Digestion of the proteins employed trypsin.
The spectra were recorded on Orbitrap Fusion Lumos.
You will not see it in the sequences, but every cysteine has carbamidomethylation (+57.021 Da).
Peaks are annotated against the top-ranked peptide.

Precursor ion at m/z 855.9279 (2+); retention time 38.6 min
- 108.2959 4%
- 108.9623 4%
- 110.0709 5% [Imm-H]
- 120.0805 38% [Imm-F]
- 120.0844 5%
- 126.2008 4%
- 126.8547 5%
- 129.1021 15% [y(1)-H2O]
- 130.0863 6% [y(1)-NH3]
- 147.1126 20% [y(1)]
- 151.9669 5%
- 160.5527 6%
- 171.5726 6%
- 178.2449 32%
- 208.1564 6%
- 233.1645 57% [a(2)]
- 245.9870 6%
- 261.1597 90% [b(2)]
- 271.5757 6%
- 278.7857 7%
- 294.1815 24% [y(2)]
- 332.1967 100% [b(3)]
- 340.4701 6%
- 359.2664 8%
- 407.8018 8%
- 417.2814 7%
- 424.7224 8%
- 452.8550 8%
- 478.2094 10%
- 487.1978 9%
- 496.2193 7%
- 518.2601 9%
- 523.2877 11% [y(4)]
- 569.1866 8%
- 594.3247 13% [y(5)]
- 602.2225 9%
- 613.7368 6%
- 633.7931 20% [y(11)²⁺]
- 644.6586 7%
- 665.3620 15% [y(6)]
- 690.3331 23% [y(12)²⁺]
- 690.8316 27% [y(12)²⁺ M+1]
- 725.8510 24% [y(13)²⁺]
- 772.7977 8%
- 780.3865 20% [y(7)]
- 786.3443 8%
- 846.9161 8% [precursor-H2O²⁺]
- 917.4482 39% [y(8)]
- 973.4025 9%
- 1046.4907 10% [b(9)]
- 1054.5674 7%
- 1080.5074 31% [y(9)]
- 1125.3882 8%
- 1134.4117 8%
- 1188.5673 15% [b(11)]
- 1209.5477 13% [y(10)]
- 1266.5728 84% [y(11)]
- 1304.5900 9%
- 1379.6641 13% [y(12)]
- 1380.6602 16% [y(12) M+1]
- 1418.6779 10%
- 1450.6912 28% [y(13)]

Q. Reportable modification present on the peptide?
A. None.

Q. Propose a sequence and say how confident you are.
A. FLAIGEYHDAATQFK
Probability: 99%

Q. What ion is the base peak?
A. Assignment for m/z 332.1967: b(3), i.e. the first 3 residues (FLA), charge 1+.

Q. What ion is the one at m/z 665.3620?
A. At m/z 665.3620: y(6), corresponding to the last 6 residues (AATQFK), charge 1+.

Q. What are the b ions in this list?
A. b2, b3, b9 and b11.

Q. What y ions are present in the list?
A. y1, y2, y4, y5, y6, y7, y8, y9, y10, y11, y12 and y13.